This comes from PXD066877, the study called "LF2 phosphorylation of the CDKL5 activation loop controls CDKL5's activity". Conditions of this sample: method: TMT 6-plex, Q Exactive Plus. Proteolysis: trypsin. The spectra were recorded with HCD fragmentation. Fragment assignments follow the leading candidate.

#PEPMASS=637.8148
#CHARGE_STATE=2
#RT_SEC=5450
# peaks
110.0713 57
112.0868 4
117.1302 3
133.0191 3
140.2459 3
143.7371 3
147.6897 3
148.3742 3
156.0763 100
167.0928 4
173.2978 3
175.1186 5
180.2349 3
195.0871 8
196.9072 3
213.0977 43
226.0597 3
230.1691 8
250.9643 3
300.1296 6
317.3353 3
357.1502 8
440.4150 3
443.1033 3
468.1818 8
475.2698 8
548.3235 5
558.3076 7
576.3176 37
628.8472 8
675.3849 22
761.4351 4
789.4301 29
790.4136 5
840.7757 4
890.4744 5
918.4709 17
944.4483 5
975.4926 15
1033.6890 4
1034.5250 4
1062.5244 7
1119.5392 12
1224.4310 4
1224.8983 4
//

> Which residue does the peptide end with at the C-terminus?
Residue: histidine (H).

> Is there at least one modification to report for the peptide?
Yes, modified as follows: a TMT 6/10/11-plex tag on the N-terminus.

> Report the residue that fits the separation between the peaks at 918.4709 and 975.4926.
The residue matching the gap of 57.0217 is glycine (G), residue mass 57.0215.

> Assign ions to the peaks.
156.0763	y1
213.0977	y2
300.1296	y3
357.1502	y4
475.2698	b3
576.3176	b4
675.3849	b5
789.4301	b6
918.4709	b7
975.4926	b8
1062.5244	b9
1119.5392	b10
195.0871	y2-H2O
468.1818	y5-H2O
558.3076	b4-H2O
548.3235	a4
761.4351	a6
890.4744	a7
1034.5250	a9
110.0713	immonium H
230.1691	cleaved tag

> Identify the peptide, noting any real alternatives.
- (tmt)-SGTTVNEGSGH	99%

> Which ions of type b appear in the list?
b3, b4, b5, b6, b7, b8, b9 and b10.